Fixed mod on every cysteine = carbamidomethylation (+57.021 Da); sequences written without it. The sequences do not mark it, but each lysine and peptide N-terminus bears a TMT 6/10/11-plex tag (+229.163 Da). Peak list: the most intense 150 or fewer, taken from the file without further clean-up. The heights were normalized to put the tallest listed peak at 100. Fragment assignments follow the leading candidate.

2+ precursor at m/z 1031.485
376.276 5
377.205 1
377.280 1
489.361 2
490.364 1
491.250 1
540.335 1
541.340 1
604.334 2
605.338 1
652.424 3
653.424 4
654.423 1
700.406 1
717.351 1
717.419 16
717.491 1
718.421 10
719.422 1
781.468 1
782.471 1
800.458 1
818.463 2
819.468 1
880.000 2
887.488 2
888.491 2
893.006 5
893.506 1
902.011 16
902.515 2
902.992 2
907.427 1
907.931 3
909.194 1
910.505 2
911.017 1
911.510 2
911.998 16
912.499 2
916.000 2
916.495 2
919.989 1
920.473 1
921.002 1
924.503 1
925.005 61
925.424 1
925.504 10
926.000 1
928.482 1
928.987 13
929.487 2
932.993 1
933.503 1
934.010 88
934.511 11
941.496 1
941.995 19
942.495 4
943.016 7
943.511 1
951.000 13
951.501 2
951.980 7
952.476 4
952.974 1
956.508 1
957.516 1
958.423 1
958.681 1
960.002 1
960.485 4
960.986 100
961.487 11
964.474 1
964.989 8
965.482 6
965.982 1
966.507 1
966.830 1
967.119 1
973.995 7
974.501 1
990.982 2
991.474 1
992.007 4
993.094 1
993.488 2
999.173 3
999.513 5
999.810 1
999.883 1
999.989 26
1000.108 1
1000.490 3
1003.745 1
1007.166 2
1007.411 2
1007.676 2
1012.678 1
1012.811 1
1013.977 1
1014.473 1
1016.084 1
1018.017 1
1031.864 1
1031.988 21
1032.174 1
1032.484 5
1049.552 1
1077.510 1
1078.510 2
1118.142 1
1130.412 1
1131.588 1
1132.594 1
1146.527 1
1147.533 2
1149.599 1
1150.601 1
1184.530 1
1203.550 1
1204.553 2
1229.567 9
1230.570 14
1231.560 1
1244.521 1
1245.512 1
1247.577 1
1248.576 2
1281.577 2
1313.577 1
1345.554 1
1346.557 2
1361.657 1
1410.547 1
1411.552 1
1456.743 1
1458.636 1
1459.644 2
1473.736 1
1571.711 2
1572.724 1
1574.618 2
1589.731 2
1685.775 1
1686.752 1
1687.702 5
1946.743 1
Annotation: 376.276: y1, 489.361: y2, 652.424: y3, 781.468: y4, 910.505: y5, 1077.510: y6, 1345.554: y8, 1458.636: y9, 1571.711: y10, 1685.775: y11, 377.205: b1, 491.250: b2, 604.334: b3, 717.419: b4, 818.463: b5, 1410.547: b9, 1146.527: y7-H3PO4, 1247.577: y8-H3PO4, 1473.736: y10-H3PO4, 540.335: b3-CH4SO, 653.424: b4-CH4SO, 800.458: b5-H2O, 887.488: b6-H3PO4, 1346.557: b9-CH4SO, 377.280: y1 13C, 490.364: y2 13C, 605.338: b3 13C, 654.423: b4-CH4SO 13C, 718.421: b4 13C, 719.422: b4 13C2, 782.471: y4 13C, 819.468: b5 13C, 888.491: b6-H3PO4 13C, 911.510: y5 13C, 1147.533: y7-H3PO4 13C, 1411.552: b9 13C, 1572.724: y10 13C
Leading candidate: M[+15.9949]NLITS[+79.9663]S[+79.9663]EEYLK (confidence 0.90)
Modifications: oxidation on M1, phosphorylation on S6 and phosphorylation on S7
Elemental formula: C78[13C]8H144N16[15N]2O33P2S
Calculated monoisotopic mass: 2060.9548 Da
Share of listed intensity explained: 12%
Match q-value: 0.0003
From protein: carbamoyl-phosphate synthase (ammonia) (PF3D7_1308200, Q8IEN3)
Position in protein: 312-323

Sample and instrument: Sample origin: Plasmodium falciparum 3D7. Sample conditions: strain: 3D7 DiCre PP7-HA:loxP; material: schizonts (saponin-lysed parasite pellet); medium: RPMI 1640 with Albumax II in human erythrocytes; extract: SMOAC phosphopeptide enrichment, basic reversed-phase fractionation; tmt channels: vehicle (DMSO) vs rapamycin-induced PP7 disruption, 5 each; fraction: fraction 4. The proteins were cleaved with trypsin. Mass spectrometer: Orbitrap Eclipse. Fragmentation method: CID.